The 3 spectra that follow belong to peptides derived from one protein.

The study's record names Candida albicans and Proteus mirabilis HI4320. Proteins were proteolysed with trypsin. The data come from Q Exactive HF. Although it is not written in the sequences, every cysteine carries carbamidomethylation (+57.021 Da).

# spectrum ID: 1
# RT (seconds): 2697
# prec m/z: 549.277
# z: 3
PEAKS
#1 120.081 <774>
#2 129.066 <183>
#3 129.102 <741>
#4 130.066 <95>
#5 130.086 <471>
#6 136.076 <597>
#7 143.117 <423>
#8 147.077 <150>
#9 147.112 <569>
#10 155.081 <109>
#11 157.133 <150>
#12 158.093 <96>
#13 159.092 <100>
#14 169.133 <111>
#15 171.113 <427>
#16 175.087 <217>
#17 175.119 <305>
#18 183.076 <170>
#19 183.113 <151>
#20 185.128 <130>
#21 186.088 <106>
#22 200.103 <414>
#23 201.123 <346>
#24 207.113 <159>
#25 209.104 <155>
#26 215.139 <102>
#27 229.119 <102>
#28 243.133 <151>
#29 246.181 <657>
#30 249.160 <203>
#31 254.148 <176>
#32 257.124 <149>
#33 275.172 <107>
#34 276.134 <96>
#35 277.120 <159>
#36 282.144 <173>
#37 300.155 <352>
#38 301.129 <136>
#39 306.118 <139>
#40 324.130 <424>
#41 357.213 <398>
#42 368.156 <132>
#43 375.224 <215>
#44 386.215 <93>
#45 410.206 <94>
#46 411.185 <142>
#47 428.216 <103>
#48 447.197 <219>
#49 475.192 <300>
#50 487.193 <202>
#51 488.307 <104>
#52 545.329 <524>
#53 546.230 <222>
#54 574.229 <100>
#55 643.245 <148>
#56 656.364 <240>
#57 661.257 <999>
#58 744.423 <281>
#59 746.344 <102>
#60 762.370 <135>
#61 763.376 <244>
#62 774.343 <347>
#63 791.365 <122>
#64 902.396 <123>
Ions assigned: y1 at 147.11, y2 at 246.18, y3 at 375.22, y4 at 488.31, y5 at 545.33, y7 at 744.42, b4 at 475.19, b5 at 546.23, b6 at 661.26, b7 at 774.34, b8 at 902.40, y1-H2O at 129.10, y1-NH3 at 130.09, y3-H2O at 357.21, y6-NH3 at 656.36, b6-H2O at 643.25, a2 at 147.08, a4 at 447.20, a7 at 746.34, int. GI-CO at 143.12, int. QG-CO at 158.09, int. GI at 171.11, int. QG at 186.09, int. QA at 200.10, int. DL-CO at 201.12, int. HA at 209.10, int. IE-CO at 215.14, int. DL at 229.12, int. IE at 243.13, int. AQG at 257.12, int. ADL at 300.16, int. YH at 301.13, int. HAD at 324.13, int. ADLQ at 428.22, int. YHAD at 487.19, Imm-Y at 136.08
Best hit: SSYHADLQAQGIEVK
Probability: 99%

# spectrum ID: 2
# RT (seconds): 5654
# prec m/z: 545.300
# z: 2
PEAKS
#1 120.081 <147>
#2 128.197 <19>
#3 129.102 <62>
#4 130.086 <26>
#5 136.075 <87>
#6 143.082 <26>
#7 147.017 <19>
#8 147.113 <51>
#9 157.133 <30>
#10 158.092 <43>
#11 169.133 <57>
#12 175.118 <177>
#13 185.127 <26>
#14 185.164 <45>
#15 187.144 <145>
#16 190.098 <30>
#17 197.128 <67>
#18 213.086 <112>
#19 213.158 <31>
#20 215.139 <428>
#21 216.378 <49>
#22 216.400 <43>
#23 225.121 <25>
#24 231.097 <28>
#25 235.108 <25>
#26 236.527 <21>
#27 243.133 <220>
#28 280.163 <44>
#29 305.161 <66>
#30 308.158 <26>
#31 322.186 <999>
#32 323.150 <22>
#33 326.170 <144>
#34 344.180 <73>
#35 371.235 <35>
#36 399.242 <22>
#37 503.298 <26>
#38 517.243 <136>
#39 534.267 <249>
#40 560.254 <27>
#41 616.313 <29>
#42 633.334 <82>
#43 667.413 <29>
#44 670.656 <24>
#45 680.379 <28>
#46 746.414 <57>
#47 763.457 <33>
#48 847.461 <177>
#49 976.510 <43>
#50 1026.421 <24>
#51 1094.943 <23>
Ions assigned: y1 at 175.12, y2 at 322.19, y4 at 534.27, y5 at 633.33, y6 at 746.41, y7 at 847.46, y8 at 976.51, b2 at 243.13, b3 at 344.18, y1-NH3 at 158.09, y2-NH3 at 305.16, y4-NH3 at 517.24, y5-NH3 at 616.31, b2-H2O at 225.12, b3-H2O at 326.17, a2 at 215.14, int. VP-CO at 169.13, int. LV-CO at 185.16, int. VP at 197.13, int. PD at 213.09, int. LV at 213.16, int. ET at 231.10, Imm-F at 120.08
Best hit: IETLVPDFR
Probability: 99%

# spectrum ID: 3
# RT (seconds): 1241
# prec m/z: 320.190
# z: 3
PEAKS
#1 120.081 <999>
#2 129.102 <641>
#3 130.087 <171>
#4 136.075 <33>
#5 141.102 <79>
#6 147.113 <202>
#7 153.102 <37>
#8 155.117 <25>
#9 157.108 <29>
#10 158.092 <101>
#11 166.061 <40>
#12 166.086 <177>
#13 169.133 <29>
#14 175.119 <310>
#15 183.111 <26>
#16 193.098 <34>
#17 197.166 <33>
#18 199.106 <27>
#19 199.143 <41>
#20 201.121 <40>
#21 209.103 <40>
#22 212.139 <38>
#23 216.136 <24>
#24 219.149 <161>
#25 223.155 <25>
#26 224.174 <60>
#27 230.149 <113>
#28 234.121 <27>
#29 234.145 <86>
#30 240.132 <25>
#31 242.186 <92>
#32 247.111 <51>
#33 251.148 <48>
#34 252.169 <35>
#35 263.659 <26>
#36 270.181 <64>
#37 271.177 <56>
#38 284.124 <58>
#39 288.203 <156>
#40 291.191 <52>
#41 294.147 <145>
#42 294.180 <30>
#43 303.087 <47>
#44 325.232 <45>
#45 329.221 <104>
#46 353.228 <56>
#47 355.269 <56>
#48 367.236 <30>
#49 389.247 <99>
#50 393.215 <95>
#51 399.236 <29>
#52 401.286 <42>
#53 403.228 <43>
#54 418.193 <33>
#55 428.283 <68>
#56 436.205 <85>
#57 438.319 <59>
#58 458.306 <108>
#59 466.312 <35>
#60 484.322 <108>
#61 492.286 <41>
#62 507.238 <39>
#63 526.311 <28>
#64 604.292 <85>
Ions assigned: y1 at 147.11, y2 at 234.15, y4 at 436.21, y5 at 507.24, y6 at 604.29, b2 at 242.19, b3 at 355.27, y1-H2O at 129.10, y1-NH3 at 130.09, y2-H2O at 216.14, y4-H2O at 418.19, b2-H2O at 224.17, b3-H2O(2+) at 169.13
Best hit: IKLPADSSK
Probability: 99%

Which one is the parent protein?
Lipoyl synthase (lipA, B4EV01, Proteus mirabilis).

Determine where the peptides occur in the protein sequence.
IKLPADSSK (43-51), IETLVPDFR (165-173), SSYHADLQAQGIEVK (307-321).

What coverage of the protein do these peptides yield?
Of the 321 residues in the protein, the peptides cover 33, or 10%.